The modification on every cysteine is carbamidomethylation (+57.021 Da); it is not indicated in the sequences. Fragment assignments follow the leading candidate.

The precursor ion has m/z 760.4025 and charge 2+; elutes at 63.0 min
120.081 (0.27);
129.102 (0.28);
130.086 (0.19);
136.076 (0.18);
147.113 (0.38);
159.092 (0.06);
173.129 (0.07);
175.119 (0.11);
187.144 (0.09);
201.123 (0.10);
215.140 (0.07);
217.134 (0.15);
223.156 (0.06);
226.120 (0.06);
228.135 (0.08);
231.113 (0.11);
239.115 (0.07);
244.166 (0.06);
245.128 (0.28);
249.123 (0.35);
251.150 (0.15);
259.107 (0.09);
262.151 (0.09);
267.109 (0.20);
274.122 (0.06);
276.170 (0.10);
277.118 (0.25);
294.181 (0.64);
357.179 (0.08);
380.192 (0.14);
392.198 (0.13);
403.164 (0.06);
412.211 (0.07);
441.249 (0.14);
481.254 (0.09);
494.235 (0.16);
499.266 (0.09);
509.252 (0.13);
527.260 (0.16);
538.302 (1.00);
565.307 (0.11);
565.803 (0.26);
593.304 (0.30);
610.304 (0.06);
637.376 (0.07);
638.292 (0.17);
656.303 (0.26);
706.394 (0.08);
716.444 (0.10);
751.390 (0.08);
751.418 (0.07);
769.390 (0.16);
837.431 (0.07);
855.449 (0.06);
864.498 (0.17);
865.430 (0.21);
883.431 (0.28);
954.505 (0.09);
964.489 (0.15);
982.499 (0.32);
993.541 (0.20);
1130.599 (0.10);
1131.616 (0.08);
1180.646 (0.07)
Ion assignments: 147.11 -> y(1) +K, 294.18 -> y(2) +F, 441.25 -> y(3) +F, 538.30 -> y(4) +P, 637.38 -> y(5) +V, 751.42 -> y(6) +N, 864.50 -> y(7) +L, 993.54 -> y(8) +E, 1130.60 -> y(9) +H, 565.80 -> y(9)^2, 277.12 -> b(2) +EF, 527.26 -> b(4) +LH, 656.30 -> b(5) +E, 769.39 -> b(6) +L, 883.43 -> b(7) +N, 982.50 -> b(8) +V, 129.10 -> y(1)-H2O, 130.09 -> y(1)-NH3, 276.17 -> y(2)-H2O, 259.11 -> b(2)-H2O, 509.25 -> b(4)-H2O, 638.29 -> b(5)-H2O, 964.49 -> b(8)-H2O, 249.12 -> a(2), 499.27 -> a(4), 954.51 -> a(8), 751.39 -> precursor-H2O^2, 217.13 -> int. PF-CO, 223.16 -> int. LH-CO, 228.14 -> int. LN, 239.12 -> int. HE-CO, 245.13 -> int. PF, 251.15 -> int. LH, 267.11 -> int. HE, 357.18 -> int. ELN, 380.19 -> int. LHE, 392.20 -> int. PFF, 494.24 -> int. HELN, 120.08 -> F immonium
Best candidate: EFLHELNVPFFK
ID confidence: secure
Molecular formula: C75H106N16O18
Theoretical neutral mass: 1518.7871 Da
Mass error: +2.2 ppm
Matched intensity: 77%
Backbone bonds with an ion: 10 of 11
Protein: N-acetylneuraminate-9-phosphate synthase (NANS, Q9NR45)
Position in protein: 120-131

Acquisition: Origin (species): Homo sapiens. The sample: clinical group: histologically normal; time: adult; material: monocytes; extract: basic reversed-phase peptide fractionation; method: basic reversed-phase fractionation, LTQ Orbitrap Elite; fraction: 03. Fragmentation was carried out by HCD.